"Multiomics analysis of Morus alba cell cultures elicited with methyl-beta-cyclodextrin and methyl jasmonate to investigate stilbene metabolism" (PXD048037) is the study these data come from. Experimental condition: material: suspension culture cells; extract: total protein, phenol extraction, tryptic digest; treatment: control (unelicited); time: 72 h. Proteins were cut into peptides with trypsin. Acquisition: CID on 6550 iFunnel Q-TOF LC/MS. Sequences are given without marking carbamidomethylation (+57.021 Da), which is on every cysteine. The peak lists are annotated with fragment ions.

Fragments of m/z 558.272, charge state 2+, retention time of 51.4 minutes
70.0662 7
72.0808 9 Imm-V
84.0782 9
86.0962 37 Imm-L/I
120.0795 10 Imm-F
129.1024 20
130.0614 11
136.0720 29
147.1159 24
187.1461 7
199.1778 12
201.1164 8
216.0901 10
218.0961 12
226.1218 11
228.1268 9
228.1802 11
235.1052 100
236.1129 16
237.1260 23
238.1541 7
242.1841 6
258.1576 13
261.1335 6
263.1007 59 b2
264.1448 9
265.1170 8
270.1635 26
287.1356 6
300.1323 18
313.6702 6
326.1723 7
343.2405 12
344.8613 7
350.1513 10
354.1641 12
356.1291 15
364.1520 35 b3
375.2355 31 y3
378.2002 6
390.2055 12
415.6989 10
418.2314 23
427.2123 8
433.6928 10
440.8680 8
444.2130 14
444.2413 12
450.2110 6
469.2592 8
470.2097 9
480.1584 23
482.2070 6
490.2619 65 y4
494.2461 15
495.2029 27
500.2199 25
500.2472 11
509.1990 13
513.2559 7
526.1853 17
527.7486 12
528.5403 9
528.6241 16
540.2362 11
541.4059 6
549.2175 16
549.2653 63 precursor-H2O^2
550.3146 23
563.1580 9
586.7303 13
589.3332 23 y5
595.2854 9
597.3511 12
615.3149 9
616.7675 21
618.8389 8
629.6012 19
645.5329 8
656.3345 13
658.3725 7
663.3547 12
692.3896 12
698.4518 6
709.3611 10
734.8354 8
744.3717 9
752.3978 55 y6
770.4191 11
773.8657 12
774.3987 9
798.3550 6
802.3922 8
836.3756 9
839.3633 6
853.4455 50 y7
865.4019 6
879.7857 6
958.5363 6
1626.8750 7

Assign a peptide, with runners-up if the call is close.
DFTYVDLSR
Match probability: 0.99

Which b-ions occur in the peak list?
b2 and b3.

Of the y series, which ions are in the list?
y3, y4, y5, y6 and y7.